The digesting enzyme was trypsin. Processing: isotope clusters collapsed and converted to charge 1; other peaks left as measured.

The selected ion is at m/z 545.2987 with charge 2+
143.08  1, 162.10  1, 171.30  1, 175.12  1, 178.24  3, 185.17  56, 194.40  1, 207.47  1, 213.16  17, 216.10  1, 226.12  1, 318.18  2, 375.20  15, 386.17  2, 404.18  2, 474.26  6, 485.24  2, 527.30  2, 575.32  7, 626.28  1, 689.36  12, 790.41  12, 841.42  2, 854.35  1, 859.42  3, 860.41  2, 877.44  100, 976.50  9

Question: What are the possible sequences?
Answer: LVSTNTVGGNK
ID confidence: near certain

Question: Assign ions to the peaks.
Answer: [(185.17, "a2"), (213.16, "b2"), (216.10, "internal TN"), (318.18, "y3"), (375.20, "y4"), (404.18, "internal STNT"), (474.26, "y5"), (575.32, "y6"), (689.36, "y7"), (790.41, "y8"), (859.42, "y9-H2O"), (860.41, "y9-NH3"), (877.44, "y9"), (976.50, "y10")]